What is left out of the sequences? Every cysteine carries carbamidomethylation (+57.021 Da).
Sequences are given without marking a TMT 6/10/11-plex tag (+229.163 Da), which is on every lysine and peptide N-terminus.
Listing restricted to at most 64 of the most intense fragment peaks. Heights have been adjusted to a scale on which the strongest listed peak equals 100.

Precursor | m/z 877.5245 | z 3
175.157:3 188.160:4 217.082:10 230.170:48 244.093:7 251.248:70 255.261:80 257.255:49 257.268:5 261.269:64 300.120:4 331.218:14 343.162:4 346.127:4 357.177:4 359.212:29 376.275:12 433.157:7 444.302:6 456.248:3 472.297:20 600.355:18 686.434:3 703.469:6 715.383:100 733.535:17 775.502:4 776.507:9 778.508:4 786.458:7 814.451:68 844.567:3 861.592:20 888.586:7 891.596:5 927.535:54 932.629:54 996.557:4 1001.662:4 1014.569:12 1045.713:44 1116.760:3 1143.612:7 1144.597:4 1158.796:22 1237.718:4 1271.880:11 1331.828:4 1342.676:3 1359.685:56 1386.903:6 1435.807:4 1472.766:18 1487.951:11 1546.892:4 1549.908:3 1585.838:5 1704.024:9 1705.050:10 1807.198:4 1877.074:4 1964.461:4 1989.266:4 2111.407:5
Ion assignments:
376.275 y1 +K
733.535 y2 +K
861.592 y3 +Q
932.629 y4 +A
1045.713 y5 +L
1158.796 y6 +L
1271.880 y7 +L
1386.903 y8 +D
1487.951 y9 +T
1704.024 y11 +SE
359.212 b1 +E
472.297 b2 +I
600.355 b3 +Q
715.383 b4 +D
814.451 b5 +V
927.535 b6 +I
1014.569 b7 +S
1143.612 b8 +E
1359.685 b10 +TD
1472.766 b11 +L
1585.838 b12 +L
844.567 y3-NH3
996.557 b7-H2O
331.218 a1
444.302 a2
786.458 a5
217.082 internal-SE
244.093 internal-QD
343.162 internal-QDV
346.127 internal-ETD
357.177 internal-IQD
433.157 internal-SETD
456.248 internal-IQDV
230.170 cleaved tag
Candidate sequences:
- EIQDVISETDLLLAQKK (prob. 99%)
Modified residues: only the fixed ones
Calculated monoisotopic mass: 2629.5511 Da
Mass error: +0.2 ppm
Bonds covered: 16 of 16
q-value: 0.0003
Organism: Mytilus galloprovincialis

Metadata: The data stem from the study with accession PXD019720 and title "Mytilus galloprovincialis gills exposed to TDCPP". The analysed material came from Mytilus galloprovincialis. Sample conditions: run type: fraction series; material: gills; mixed conditions: control, solvent control (acetone) and TDCPP 10 µg/L at 7 and 28 days; extract: high pH reversed-phase peptide fraction; fraction: fraction 5. Digested with trypsin. Mass spectrometer used: LTQ Orbitrap Elite.